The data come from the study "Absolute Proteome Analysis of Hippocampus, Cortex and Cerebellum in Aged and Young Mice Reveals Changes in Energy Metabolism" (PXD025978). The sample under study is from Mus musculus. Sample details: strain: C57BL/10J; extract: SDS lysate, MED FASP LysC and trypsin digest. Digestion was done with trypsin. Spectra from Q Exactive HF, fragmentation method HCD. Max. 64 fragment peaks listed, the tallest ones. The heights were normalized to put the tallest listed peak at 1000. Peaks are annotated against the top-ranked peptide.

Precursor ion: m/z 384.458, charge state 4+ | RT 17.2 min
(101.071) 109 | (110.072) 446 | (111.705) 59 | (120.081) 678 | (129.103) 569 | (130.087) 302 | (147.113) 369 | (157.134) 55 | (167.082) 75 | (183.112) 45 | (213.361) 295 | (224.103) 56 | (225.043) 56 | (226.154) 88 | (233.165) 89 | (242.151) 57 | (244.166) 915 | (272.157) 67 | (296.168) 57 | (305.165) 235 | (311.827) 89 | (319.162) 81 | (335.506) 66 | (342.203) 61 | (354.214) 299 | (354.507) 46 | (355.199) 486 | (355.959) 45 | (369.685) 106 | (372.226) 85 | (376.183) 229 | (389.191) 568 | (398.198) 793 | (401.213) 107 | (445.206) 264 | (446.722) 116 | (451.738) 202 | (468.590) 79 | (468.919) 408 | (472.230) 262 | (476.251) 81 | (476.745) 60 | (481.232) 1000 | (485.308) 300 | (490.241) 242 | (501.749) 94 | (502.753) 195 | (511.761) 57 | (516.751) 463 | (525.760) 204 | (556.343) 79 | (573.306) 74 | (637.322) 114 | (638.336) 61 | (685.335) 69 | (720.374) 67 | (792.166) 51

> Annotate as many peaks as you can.
147.113 y1
244.166 y2
372.226 y3
485.308 y4
556.343 y5
637.322 b6
319.162 b6++
369.685 b7++
398.198 b8++
446.722 b9++
490.241 b10++
525.760 b11++
129.103 y1-H2O
130.087 y1-NH3
226.154 y2-H2O
354.214 y3-H2O
355.199 y3-NH3
389.191 b8-H2O++
481.232 b10-H2O++
516.751 b11-H2O++
242.151 int LQ
101.071 Imm-Q
110.072 Imm-H

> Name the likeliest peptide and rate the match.
GSRQAHTGPSALQPK (near certain, 99%)